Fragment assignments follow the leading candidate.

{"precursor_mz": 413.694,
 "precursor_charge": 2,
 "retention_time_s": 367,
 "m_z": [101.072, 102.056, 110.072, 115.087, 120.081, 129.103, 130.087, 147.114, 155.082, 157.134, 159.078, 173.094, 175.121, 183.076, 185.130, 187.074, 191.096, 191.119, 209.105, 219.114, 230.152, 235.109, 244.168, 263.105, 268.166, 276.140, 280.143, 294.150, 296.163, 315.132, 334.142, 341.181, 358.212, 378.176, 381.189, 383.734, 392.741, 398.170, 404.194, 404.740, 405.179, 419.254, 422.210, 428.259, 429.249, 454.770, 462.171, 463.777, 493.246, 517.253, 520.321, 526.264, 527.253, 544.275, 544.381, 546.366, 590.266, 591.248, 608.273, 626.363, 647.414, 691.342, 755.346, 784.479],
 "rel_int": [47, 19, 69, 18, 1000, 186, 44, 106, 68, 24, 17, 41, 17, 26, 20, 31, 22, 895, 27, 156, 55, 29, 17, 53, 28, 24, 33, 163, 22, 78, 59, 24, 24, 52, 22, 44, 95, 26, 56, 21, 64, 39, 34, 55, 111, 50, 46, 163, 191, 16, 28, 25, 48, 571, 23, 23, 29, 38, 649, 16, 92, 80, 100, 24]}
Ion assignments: {"147.114": "y1", "294.150": "y2", "422.210": "y3", "493.246": "y4", "608.273": "y5", "755.346": "y6", "378.176": "y6 2+", "219.114": "b2", "334.142": "b3", "405.179": "b4", "129.103": "y1-H2O", "130.087": "y1-NH3", "230.152": "y2-CH4SO", "276.140": "y2-H2O", "358.212": "y3-CH4SO", "429.249": "y4-CH4SO", "544.275": "y5-CH4SO", "590.266": "y5-H2O", "591.248": "y5-NH3", "691.342": "y6-CH4SO", "191.119": "a2", "159.078": "internal DA-CO", "187.074": "internal DA", "235.109": "internal FD-CO", "263.105": "internal FD", "315.132": "internal DAQ", "462.171": "internal DAQM[+15.9949]", "101.072": "Q immonium", "120.081": "F immonium"}
Match: AFDAQM[+15.9949]K
Posterior probability: 0.99
Alternatives: none close
Chemical formula: C35H55N9O12S
Share of listed intensity explained: 79%
Cleavages seen: 6 of 6

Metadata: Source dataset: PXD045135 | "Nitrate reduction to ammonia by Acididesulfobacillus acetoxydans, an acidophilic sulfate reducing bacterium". The sample is from Acididesulfobacillus acetoxydans. Conditions of this sample: strain: DSM 29876; material: cells; medium: anoxic basal medium with glycerol and yeast extract; time: mid-exponential phase; treatment: sulfate as electron acceptor (20 mM sulfate). Protease for the digest: trypsin. The spectra come from Orbitrap Exploris 480, and fragmentation was by HCD.